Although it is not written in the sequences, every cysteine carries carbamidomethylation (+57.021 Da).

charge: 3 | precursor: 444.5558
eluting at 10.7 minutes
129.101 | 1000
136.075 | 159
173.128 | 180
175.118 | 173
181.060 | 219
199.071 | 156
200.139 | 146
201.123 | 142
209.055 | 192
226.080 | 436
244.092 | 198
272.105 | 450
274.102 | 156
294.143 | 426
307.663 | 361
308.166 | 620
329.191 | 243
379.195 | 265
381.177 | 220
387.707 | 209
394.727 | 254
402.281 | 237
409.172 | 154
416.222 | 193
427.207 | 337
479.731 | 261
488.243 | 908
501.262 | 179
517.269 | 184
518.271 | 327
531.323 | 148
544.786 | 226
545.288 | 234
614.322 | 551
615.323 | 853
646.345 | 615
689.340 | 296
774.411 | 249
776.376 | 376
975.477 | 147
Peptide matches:
#1 ENLSNQDEVRK	0.99
Error: -1.6 ppm
Explained intensity: 40%
Bonds covered: 6 of 10
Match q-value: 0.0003
Protein: DNA polymerase V (CELE_K04C2.2, Q21210)
Location: 382-392
Taxon: Caenorhabditis elegans
Order taken from the database: E1-N2, S4-N5, V9-K11
Peak assignments:
129.101 | 1000 y1-H2O
136.075 | 159 ?
173.128 | 180 ?
175.118 | 173 ?
181.060 | 219 ?
199.071 | 156 ?
200.139 | 146 ?
201.123 | 142 ?
209.055 | 192 ?
226.080 | 436 b2-H2O
244.092 | 198 b2
272.105 | 450 ?
274.102 | 156 ?
294.143 | 426 ?
307.663 | 361 ?
308.166 | 620 ?
329.191 | 243 ?
379.195 | 265 y6-NH3++
381.177 | 220 ?
387.707 | 209 y6++
394.727 | 254 ?
402.281 | 237 y3
409.172 | 154 ?
416.222 | 193 ?
427.207 | 337 ?
479.731 | 261 y8-NH3++
488.243 | 908 y8++
501.262 | 179 ?
517.269 | 184 ?
518.271 | 327 ?
531.323 | 148 y4
544.786 | 226 y9++
545.288 | 234 y9++ isotope
614.322 | 551 ?
615.323 | 853 ?
646.345 | 615 y5
689.340 | 296 ?
774.411 | 249 y6
776.376 | 376 ?
975.477 | 147 y8

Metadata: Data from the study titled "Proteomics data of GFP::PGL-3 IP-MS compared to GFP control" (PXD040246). Species sampled: Caenorhabditis elegans. Experimental condition: material: embryos; treatment: heat stress (26 °C); extract: GFP-Trap immunoprecipitation. For digestion, trypsin was used. Instrument: Orbitrap Exploris 480 (fragmentation by HCD).